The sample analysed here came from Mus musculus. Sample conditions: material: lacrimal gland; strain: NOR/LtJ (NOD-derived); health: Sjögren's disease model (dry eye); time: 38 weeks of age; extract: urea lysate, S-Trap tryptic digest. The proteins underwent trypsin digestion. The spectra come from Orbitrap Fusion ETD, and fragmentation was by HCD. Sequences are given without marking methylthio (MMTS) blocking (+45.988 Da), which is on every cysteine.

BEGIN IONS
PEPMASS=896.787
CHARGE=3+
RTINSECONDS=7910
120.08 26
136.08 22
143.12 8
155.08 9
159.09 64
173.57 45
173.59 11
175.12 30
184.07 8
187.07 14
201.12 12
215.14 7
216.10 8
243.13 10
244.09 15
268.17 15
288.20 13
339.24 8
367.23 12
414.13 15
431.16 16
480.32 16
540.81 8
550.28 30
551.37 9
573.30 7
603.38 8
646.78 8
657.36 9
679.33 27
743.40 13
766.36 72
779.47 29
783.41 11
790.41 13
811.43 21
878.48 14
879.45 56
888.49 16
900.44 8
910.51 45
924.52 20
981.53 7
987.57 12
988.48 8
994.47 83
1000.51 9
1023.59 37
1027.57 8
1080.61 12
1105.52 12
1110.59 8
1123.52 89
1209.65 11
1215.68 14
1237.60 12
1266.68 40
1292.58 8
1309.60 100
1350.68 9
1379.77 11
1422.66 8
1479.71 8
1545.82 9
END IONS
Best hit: VPGIVLAEMLGEGIWEDLSECLIR - 98%
Formula: C119H194N28O36S3; Calculated mass: 2687.3373 Da; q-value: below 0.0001; From protein: Centromere/kinetochore protein zw10 homolog (Zw10, O54692); Taxon: Mus musculus; Neutral mass: 2687.339 Da; Order not fixed by the main ion series: V1-I4, V5-E8, C21-L22
Assigned peaks: 1309.60: y(10), 1123.52: y(9), 994.47: y(8), 766.36: y(6), 159.09: Imm-W, 879.45: y(7), 910.51: b(9), 1266.68: b(13), 1023.59: b(10), 175.12: y(1), 550.28: y(4), 779.47: b(8), 679.33: y(5), 480.32: internal PGIVL, 431.16: internal WED, 244.09: internal GEG, 268.17: internal PGI, 187.07: internal GE, 288.20: y(2), 367.23: b(4), 1237.60: y(22)-H2O++, 1080.61: b(11), 201.12: internal LS, 1105.52: y(9)-H2O, 1209.65: b(12), 1379.77: b(14), 155.08: internal PG, 646.78: y(10)-NH3++, 1292.58: y(10)-NH3, 1479.71: y(12)